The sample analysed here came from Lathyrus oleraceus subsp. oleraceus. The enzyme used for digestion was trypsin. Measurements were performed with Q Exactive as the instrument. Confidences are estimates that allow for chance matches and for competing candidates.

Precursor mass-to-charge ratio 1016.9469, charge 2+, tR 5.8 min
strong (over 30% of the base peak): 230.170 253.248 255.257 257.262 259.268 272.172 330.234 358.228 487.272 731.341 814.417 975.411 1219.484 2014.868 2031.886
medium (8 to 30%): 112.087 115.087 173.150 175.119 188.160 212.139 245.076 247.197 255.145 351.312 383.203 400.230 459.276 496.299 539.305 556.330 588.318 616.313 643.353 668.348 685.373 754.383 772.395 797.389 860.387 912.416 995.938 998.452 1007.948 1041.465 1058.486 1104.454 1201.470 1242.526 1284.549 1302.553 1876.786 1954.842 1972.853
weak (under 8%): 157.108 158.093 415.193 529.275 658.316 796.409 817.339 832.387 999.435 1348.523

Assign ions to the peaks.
{"imm R-NH3": 112.087, "y1-H2O": 157.108, "y1-NH3": 158.093, "y1": 175.119, "cleaved tag": 230.170, "int ED": 245.076, "y2-NH3": 255.145, "y2": 272.172, "a1": 330.234, "b1": 358.228, "y3-NH3": 383.203, "y3": 400.230, "int EER": 415.193, "a2": 459.276, "b2": 487.272, "y4-NH3": 539.305, "y4": 556.330, "a3": 588.318, "b3": 616.313, "y5-NH3": 668.348, "y5": 685.373, "b4": 731.341, "y6-H2O": 796.409, "y6-NH3": 797.389, "y6": 814.417, "b11++": 817.339, "a5": 832.387, "b5": 860.387, "y7-NH3": 912.416, "b6": 975.411, "precursor-H2O++": 1007.948, "y8-NH3": 1041.465, "y8": 1058.486, "b7": 1104.454, "b8-H2O": 1201.470, "b8": 1219.484, "y10-H2O": 1284.549, "y10": 1302.553, "b9": 1348.523}

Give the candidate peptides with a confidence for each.
[TMT6plex]-QEEDEDEDEERQPR
Assignment confidence: 99%
Alternative assignments: nothing close

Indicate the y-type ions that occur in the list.
y1, y2, y3, y4, y5, y6, y8 and y10.

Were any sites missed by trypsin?
1 missed, following R11.